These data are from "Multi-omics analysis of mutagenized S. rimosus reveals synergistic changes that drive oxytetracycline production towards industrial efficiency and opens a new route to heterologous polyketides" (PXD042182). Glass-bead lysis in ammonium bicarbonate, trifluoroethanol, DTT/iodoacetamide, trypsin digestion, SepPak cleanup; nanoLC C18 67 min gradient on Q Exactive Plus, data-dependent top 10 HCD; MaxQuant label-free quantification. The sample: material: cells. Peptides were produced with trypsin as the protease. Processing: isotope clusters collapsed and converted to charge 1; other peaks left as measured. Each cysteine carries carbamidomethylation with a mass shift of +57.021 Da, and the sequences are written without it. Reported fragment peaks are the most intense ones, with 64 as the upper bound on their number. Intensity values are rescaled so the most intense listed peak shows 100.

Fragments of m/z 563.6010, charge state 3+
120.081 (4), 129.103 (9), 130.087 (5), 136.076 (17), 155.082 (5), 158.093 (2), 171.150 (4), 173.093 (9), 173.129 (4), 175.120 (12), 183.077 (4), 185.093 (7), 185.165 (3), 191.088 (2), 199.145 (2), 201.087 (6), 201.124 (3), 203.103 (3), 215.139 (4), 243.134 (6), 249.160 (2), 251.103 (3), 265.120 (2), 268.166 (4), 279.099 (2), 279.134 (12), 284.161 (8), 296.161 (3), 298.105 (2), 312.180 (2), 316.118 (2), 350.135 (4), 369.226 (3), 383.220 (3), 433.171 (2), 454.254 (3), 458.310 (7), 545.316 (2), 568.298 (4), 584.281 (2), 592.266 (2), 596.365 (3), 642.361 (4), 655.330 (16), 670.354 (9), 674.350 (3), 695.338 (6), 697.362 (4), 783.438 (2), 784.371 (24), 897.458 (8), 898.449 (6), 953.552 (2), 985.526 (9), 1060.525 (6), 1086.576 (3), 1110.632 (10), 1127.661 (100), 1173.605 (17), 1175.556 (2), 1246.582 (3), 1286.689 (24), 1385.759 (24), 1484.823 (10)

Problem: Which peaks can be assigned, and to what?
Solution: 784.371 = y7; 136.076 = imm(Y); 655.330 = y6; 175.120 = y1; 173.093 = a2; 897.458 = y8; 1060.525 = y9; 201.087 = b2; 183.077 = b2-H2O; 350.135 = int. ADY; 568.298 = y5; 383.220 = y3; 454.254 = y4; 296.161 = b3-H2O; 1246.582 = y11; 316.118 = int. EAD; 298.105 = int. EAD-H2O; 312.180 = y2; 1175.556 = y10; 158.093 = y1-NH3

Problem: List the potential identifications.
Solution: EAIEADYLESNAAHR
Est. probability: 0.99

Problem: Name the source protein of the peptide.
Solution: Protein tyrosine phosphatase (SRIMR7_05760, A0ABY3YUE2), residues 183 to 197.